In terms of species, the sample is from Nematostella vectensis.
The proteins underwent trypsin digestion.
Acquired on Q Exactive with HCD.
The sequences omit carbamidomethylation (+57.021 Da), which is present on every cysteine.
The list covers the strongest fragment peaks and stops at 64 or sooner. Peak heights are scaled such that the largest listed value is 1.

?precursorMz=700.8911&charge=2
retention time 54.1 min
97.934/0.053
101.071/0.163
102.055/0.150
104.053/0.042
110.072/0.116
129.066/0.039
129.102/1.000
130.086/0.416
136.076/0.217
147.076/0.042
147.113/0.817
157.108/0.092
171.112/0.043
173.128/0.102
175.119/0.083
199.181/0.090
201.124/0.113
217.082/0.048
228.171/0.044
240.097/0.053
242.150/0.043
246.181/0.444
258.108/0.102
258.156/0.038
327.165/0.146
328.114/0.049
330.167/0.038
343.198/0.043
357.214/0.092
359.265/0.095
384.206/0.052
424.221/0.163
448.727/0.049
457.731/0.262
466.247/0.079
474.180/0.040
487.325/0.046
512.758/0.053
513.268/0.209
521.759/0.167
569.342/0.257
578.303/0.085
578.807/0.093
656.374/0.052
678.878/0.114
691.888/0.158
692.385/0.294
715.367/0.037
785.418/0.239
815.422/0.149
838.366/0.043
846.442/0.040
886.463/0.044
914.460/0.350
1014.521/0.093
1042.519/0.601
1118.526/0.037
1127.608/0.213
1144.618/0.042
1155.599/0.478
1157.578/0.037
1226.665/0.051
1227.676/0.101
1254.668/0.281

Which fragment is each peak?
immonium Q 101.071; immonium E 102.055; y1-H2O 129.102; y1-NH3 130.086; y1 147.113; int(IS-CO) 173.128; int(IS) 201.124; int(SE) 217.082; y2-H2O 228.171; int(EQ-H2O) 240.097; int(QL) 242.150; y2 246.181; int(EQ) 258.108; b2 258.156; int(ISE) 330.167; y3 359.265; b7-H2O++ 384.206; b8-H2O++ 448.727; b8++ 457.731; int(SEEQ) 474.180; y4 487.325; b9-H2O++ 512.758; b9++ 521.759; b5 569.342; b10++ 578.303; b10++ M+1 578.807; b6 656.374; precursor-H2O++ 691.888; precursor-NH3++ 692.385; b7 785.418; y7-NH3 815.422; a8 886.463; b8 914.460; a9 1014.521; b9 1042.519; a10 1127.608; b10 1155.599; y11-H2O 1226.665; b11 1254.668

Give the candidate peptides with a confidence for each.
- RTPTISEEQLVK (prob. 99%)

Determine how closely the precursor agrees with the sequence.
Computed m/z 700.8908, giving +0.4 ppm error.

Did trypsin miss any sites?
The count is 1, after R1.